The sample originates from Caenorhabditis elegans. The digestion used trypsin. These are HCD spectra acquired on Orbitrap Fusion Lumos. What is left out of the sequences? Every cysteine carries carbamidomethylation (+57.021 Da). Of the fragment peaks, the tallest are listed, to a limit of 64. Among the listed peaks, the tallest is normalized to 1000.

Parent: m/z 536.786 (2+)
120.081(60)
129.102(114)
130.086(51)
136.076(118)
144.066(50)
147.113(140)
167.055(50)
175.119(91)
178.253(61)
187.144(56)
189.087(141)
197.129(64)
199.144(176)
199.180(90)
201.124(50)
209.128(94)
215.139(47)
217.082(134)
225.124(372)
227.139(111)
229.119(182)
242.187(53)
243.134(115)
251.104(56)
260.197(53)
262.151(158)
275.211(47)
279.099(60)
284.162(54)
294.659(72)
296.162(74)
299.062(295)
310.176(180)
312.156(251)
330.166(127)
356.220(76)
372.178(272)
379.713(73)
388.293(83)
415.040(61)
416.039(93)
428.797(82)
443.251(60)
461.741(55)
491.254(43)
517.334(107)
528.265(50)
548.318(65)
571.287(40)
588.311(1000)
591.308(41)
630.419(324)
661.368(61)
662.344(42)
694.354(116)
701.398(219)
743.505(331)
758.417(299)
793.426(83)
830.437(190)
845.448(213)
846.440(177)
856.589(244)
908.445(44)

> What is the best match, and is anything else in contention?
{"(ac)-TVELPSTQR": "99%"}

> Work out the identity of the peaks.
  588.311 y5
  225.124 b2-H2O
  372.178 b3
  701.398 y6
  830.437 y7
  243.134 b2
  175.119 y1
  294.659 y5 2+
  144.066 b1
  215.139 a2
  491.254 y4
  571.287 y5-NH3

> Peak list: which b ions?
b1, b2 and b3.